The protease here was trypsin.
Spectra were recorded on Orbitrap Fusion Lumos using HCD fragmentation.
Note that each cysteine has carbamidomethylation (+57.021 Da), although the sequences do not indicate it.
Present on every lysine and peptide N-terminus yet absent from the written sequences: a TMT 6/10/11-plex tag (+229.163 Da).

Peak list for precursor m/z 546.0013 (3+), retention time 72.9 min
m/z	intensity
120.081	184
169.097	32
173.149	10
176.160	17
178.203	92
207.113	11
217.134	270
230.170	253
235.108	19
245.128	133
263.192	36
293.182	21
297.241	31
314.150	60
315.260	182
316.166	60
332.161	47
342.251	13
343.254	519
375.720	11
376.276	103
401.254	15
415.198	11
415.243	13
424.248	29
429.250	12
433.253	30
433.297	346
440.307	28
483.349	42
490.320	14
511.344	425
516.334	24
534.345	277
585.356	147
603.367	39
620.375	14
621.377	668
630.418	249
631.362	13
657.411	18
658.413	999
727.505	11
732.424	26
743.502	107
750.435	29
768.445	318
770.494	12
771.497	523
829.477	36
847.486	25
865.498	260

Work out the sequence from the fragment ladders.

The uncharged mass of the precursor at m/z 546.0013 (3+) is 1634.982 Da.

y-ion ladder, read starting at the C-terminus, from H2O plus a proton (19.018):
y1 376.276: +357.258 = K(+229.16)
y2 433.297: +57.021 = G
y3 534.345: +101.048 = T
y4 621.377: +87.032 = S
y5 768.445: +147.068 = F
y6 865.498: +97.053 = P
How far from the last y ion to MH+? 770.49 = an unread stretch

Starting from a proton (1.007), the b series reads from the N-terminus:
b1 343.254: +342.247 = L/I with the terminal +229.16
b2 440.307: +97.053 = P
b3 511.344: +71.037 = A
b4 658.413: +147.069 = F
b5 771.497: +113.084 = L/I

matched_peptide = IPAFLPFSTGK; calculated_mass = 1634.980 Da. The mass differences alone cannot distinguish L from I.

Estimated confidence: 0.99
Assignments: 120.081 (imm F); 169.097 (int PA); 207.113 (int FS-28); 217.134 (int PF-28); 230.170 (tag ion); 235.108 (int FS); 245.128 (int PF); 314.150 (int PFS-18); 315.260 (a1); 316.166 (int PAF); 332.161 (int PFS); 343.254 (b1); 375.720 (y5-18(2+)); 376.276 (y1); 424.248 (y6-18(2+)); 429.250 (int PAFL); 433.253 (y6(2+)); 433.297 (y2); 440.307 (b2); 483.349 (a3); 511.344 (b3); 516.334 (y3-18); 534.345 (y3); 603.367 (y4-18); 621.377 (y4); 630.418 (a4); 658.413 (b4); 743.502 (a5); 750.435 (y5-18); 768.445 (y5); 771.497 (b5); 847.486 (y6-18); 865.498 (y6)